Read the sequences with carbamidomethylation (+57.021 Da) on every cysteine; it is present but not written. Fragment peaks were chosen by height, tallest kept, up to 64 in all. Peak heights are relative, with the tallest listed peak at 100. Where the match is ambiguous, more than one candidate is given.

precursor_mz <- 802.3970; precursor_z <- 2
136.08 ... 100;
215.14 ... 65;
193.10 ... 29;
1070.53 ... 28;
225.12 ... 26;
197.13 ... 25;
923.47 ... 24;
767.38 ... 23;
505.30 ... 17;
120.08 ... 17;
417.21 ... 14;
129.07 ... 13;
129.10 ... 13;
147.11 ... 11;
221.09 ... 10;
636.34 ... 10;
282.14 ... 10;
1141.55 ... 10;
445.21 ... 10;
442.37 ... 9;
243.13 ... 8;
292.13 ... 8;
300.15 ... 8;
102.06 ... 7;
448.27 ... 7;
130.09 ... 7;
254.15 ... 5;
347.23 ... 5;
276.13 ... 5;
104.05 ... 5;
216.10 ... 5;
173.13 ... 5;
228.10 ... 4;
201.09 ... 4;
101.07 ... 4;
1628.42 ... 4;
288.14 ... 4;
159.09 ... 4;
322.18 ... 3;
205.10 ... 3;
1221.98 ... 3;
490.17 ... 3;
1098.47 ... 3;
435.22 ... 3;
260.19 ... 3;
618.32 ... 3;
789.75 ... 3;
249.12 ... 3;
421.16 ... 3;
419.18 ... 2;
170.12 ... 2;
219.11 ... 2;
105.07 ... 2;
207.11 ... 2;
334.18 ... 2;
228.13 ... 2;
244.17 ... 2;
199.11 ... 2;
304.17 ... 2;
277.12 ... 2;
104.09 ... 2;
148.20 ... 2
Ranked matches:
* EIGYAFGVMMGTSLK: 99%
Molecular formula: C72H114N16O21S2; Bonds covered: 11 of 14; From protein: Peptidyl-prolyl cis-trans isomerase (HMPREF9195_00806, A0AA87TFA8); Protein positions: 57-71; Neutral mass: 1602.779 Da; Order not fixed by the main ion series: E1-I2, Y4-A5, G7-V8
Assigned peaks: y1 147.11, y2 260.19, y3 347.23, y4 448.27, y5 505.30, y6 636.34, y7 767.38, y9 923.47, y10 1070.53, b2 243.13, b3 300.15, y1-H2O 129.10, y1-NH3 130.09, y6-H2O 618.32, b2-H2O 225.12, b3-H2O 282.14, b4-H2O 445.21, a1 102.06, a2 215.14, internal GY-CO 193.10, internal FG 205.10, internal AF 219.11, internal GY 221.09, internal AFG 276.13, internal GVM 288.14, internal GYA 292.13, internal FGV 304.17, internal IGY 334.18, internal GVMM 419.18, immonium M 104.05, immonium F 120.08, immonium Y 136.08

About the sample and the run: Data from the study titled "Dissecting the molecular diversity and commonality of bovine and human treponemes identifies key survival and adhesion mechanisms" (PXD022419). The sample: material: cell pellet. The proteins were cleaved with trypsin. Tandem mass spectra were obtained on Q Exactive.